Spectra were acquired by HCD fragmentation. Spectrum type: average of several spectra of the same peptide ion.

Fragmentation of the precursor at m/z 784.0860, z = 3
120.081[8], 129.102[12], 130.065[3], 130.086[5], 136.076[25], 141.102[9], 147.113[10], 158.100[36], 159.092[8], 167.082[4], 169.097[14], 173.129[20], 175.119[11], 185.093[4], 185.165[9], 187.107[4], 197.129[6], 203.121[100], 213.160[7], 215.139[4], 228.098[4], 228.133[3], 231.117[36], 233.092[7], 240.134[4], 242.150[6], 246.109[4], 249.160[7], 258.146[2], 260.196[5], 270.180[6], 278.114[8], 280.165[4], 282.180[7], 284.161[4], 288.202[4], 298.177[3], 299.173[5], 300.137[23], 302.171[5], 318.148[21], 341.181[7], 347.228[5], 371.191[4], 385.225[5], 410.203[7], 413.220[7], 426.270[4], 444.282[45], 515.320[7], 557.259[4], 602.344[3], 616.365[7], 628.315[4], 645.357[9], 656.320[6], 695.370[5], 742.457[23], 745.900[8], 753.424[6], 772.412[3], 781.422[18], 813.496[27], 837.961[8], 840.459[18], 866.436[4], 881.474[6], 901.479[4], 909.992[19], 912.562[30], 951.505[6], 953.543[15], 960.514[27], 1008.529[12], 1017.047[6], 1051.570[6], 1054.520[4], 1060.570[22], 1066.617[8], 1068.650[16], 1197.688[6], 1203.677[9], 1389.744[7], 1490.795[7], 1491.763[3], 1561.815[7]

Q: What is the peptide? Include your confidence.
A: MVSLTGSIATGEHIISHTAPSIK
How sure: 99%
Other candidates: -

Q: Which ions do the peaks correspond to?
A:
- 129.10: y1-H2O
- 130.09: y1-NH3
- 141.10: int AP-CO
- 147.11: y1
- 167.08: int PS-H2O
- 169.10: int AP
- 185.09: int PS
- 187.11: int VS
- 197.13: int LT-H2O
- 203.12: a2
- 215.14: int LT
- 228.10: int TGS-H2O
- 231.12: b2
- 240.13: int GSI-H2O
- 246.11: int TGS
- 249.16: y5-H2O(2+)
- 258.15: int GSI
- 260.20: y2
- 280.17: int PSI-H2O
- 284.16: int SLT-H2O
- 298.18: int PSI
- 300.14: b3-H2O
- 302.17: int SLT
- 318.15: b3
- 347.23: y3
- 413.22: b4-H2O
- 426.27: y4-H2O
- 444.28: y4
- 515.32: y5
- 602.34: y11(2+)
- 616.37: y6
- 695.37: y13(2+)
- 745.90: y14(2+)
- 753.42: y7
- 772.41: y15-H2O(2+)
- 781.42: y15(2+)
- 837.96: y16(2+)
- 840.46: y8
- 881.47: y17(2+)
- 901.48: y18-NH3(2+)
- 909.99: y18(2+)
- 951.51: y19-H2O(2+)
- 953.54: y9
- 960.51: y19(2+)
- 1008.53: y20-NH3(2+)
- 1017.05: y20(2+)
- 1051.57: y21-H2O(2+)
- 1060.57: y21(2+)
- 1066.62: y10
- 1203.68: y11
- 1389.74: y13
- 1490.80: y14
- 1561.82: y15